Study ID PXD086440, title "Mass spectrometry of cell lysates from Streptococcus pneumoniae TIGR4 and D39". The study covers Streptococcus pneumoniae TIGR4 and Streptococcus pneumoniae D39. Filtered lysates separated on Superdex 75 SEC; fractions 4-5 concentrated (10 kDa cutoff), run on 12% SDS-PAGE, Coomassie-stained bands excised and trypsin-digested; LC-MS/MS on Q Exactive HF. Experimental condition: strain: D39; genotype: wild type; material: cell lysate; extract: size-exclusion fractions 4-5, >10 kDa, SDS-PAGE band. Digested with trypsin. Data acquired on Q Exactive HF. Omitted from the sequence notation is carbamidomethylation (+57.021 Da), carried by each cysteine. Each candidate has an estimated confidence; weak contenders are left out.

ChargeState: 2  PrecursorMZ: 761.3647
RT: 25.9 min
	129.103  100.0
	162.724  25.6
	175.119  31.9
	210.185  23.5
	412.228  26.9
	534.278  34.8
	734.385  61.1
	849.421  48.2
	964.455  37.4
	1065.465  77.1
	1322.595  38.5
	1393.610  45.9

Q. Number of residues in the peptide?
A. 13 amino acid residues.

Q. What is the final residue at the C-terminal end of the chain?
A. R, that is, arginine.

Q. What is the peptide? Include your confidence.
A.
1) KAEQTDDTVEVMR - high

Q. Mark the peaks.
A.
175.12 y(1)
534.28 y(4)
734.39 y(6)
849.42 y(7)
964.46 y(8)
1322.60 y(11)
1393.61 y(12)

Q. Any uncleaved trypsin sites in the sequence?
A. 1; cleavage was missed after K1.